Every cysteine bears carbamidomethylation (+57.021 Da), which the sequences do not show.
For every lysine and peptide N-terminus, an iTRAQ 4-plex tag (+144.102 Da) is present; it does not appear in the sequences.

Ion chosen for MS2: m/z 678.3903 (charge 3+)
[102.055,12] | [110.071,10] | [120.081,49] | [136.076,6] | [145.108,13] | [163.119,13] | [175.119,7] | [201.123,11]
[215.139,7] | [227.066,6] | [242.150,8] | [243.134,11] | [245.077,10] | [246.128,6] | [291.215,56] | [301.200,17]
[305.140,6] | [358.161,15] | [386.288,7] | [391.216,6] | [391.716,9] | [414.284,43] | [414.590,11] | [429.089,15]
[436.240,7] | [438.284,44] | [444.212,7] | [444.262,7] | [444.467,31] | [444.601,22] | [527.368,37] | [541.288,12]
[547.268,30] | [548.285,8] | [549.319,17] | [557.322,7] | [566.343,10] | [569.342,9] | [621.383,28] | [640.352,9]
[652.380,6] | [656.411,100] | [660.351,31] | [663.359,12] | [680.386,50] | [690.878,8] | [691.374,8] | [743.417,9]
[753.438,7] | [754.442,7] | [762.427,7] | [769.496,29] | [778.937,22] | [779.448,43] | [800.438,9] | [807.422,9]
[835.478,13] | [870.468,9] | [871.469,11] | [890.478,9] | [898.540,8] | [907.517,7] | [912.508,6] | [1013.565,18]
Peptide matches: {"GVLLEIEDLQVNQFK": 0.99}
PTMs: only the fixed ones; Molecular formula: C87[13C]6H153N21[15N]2O27; Monoisotopic mass: 2032.1448 Da; Intensity explained: 59%; Bonds covered: 13 of 14; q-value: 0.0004; Protein: Ras GTPase-activating-like protein IQGAP1 (IQGAP1, P46940); Position in protein: 1572-1586; Precursor neutral mass: 2032.149 Da
Explained peaks: 291.22 is y1, 438.28 is y2, 566.34 is y3, 680.39 is y4, 779.45 is y5, 907.52 is y6, 301.20 is b2, 414.28 is b3, 527.37 is b4, 656.41 is b5, 769.50 is b6, 898.54 is b7, 1013.57 is b8, 549.32 is y3-NH3, 663.36 is y4-NH3, 762.43 is y5-NH3, 386.29 is a3, 215.14 is internal-LE-CO, 227.07 is internal-ED-H2O, 242.15 is internal-LQ, 243.13 is internal-LE, 245.08 is internal-ED, 358.16 is internal-IED, 102.06 is E immonium, 120.08 is F immonium, 145.11 is cleaved tag

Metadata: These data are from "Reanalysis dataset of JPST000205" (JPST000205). Sample organism: Homo sapiens. Sample conditions: strain: HCT116; material: cells; health: colorectal cancer; itraq mix: metastatic clone (116, 117) vs non-metastatic parent clone (114, 115). Digestion of the proteins employed trypsin. The peptides were measured on LTQ Orbitrap Velos.